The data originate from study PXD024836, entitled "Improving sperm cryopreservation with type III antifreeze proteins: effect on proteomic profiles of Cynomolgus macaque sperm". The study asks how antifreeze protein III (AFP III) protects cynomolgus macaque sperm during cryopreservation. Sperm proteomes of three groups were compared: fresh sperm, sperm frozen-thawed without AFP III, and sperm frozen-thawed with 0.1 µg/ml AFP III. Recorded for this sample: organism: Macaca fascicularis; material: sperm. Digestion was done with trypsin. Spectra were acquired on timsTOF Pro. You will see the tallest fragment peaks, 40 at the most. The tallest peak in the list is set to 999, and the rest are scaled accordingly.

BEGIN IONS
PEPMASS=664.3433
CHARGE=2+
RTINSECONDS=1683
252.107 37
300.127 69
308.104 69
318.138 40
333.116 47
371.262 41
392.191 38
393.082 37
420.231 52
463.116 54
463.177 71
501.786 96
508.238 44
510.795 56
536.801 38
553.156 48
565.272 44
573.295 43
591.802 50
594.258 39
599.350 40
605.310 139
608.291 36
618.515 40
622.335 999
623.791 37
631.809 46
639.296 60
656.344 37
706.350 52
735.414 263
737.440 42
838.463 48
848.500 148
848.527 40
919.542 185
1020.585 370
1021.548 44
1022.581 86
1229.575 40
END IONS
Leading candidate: FC[+57.0215]TALLPVNHR (99%)
Mods: carbamidomethylation on C2; Precursor mass error: -11.0 ppm; Explained intensity: 65%; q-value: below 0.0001; Neutral mass: 1326.672 Da
What each peak is:
622.335 → y5
735.414 → y6
848.500 → y7
919.542 → y8
1020.585 → y9
510.795 → y9^2
308.104 → b2
706.350 → b6
605.310 → y5-NH3
501.786 → y9-H2O^2
252.107 → int NH
333.116 → int C[+57.0215]TA